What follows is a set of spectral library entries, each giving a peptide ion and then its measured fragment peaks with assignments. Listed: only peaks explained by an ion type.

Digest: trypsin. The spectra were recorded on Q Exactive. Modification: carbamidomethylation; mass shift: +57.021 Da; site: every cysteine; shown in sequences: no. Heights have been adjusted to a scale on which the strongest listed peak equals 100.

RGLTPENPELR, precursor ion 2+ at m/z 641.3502
112.087 4 R-NH3 immonium
175.120 11 y1
197.105 2 b2-NH3
271.177 1 y2-NH3
288.203 13 y2
428.262 2 b4
514.298 1 y4
611.319 1 y5-NH3
628.340 2 y5
654.356 4 b6
768.399 7 b7
854.438 5 y7
966.499 4 a9
976.491 6 b9-H2O
994.499 9 b9
1125.584 5 y10
1281.692 100 precursor
Estimated confidence: confident

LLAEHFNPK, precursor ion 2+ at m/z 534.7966
110.072 100 H immonium
129.103 42 y1-H2O
130.087 9 y1-NH3
147.113 17 y1
199.181 53 a2
227.175 21 b2
244.166 31 y2
321.671 7 y5(2+)
338.146 29 internal-AEH
341.184 6 y3-NH3
358.208 17 y3
377.189 5 y6-H2O(2+)
399.177 8 internal-HFN
485.214 9 internal-AEHF
505.278 10 y4
642.332 17 y5
Estimated confidence: confident

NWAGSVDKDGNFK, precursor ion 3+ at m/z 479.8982
120.081 57 F immonium
129.066 10 internal-AG
129.103 100 y1-H2O
130.086 32 y1-NH3
145.061 4 internal-GS
147.113 40 y1
159.092 74 W immonium
198.088 4 internal-AGS-H2O
216.099 16 internal-AGS
244.129 8 internal-DK
273.135 58 a2
284.103 8 b2-NH3
287.098 5 internal-DGN
294.181 21 y2
301.128 4 b2
354.689 3 y6(2+)
359.154 5 internal-DKD
465.245 29 y4
562.261 3 y5-H2O
580.270 32 y5
708.369 23 y6
806.378 8 y7-NH3
823.393 57 y7
922.463 12 y8
1066.519 27 y10
1137.552 12 y11
Estimated confidence: fairly confident

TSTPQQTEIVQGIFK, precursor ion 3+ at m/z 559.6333
101.070 33 Q immonium
102.055 23 E immonium
120.081 100 F immonium
129.102 34 y1-H2O
130.086 17 y1-NH3
143.117 7 internal-GI-CO
147.113 37 y1
161.091 24 a2
171.076 14 b2-H2O
171.112 5 internal-GI
189.086 15 b2
213.086 6 internal-TE-H2O
226.118 44 internal-PQ
228.134 14 internal-VQ
231.096 9 internal-TE
272.123 10 b3-H2O
276.170 5 y2-H2O
285.156 22 internal-VQG
294.180 54 y2
299.169 14 internal-QGI
354.176 21 internal-PQQ
398.241 6 internal-IVQG
455.222 5 internal-TPQQ
464.287 35 y4
575.319 24 y5-NH3
592.342 26 y5
691.413 43 y6
804.487 21 y7
933.532 7 y8
Estimated confidence: confident

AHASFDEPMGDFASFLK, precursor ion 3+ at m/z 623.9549
129.103 12 y1-H2O
147.113 18 y1
209.104 34 b2
260.197 14 y2
280.141 21 b3
407.267 11 y3
415.166 19 internal-EPMG
494.299 17 y4
565.336 16 y5
629.268 32 b6
712.404 33 y6
730.316 17 a7
740.297 20 b7-H2O
758.311 100 b7
884.451 82 y8
1015.492 33 y9
Estimated confidence: confident